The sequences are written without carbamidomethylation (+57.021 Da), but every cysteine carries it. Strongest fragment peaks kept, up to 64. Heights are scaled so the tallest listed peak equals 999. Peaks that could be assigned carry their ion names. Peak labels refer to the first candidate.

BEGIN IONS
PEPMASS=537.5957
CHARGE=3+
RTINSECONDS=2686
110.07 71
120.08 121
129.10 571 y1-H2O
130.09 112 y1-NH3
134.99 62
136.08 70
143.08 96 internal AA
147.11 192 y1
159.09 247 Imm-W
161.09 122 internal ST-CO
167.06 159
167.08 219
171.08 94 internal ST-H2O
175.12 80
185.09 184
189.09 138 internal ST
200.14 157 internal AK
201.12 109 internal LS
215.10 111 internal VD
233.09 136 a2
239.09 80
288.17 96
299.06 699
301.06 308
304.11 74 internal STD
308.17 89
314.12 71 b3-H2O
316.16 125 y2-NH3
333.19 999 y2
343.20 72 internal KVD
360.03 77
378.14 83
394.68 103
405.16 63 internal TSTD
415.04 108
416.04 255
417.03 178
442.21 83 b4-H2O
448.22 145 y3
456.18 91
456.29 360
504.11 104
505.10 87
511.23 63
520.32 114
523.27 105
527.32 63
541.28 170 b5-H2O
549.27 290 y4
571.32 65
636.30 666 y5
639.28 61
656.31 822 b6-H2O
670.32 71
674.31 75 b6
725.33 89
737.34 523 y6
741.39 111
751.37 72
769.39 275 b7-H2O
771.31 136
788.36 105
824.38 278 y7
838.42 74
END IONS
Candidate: [+42.0106]-M[+15.9949]AAKVDLSTSTDWK (confidence 99%)
Modified residues: acetylation on the N-terminus and oxidation on M1
Theoretical neutral mass: 1609.7658 Da
Error: -0.3 ppm
Backbone bonds with an ion: 8 of 13
Taxon: Homo sapiens

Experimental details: The sample was obtained from Homo sapiens. Fragmentation technique: HCD.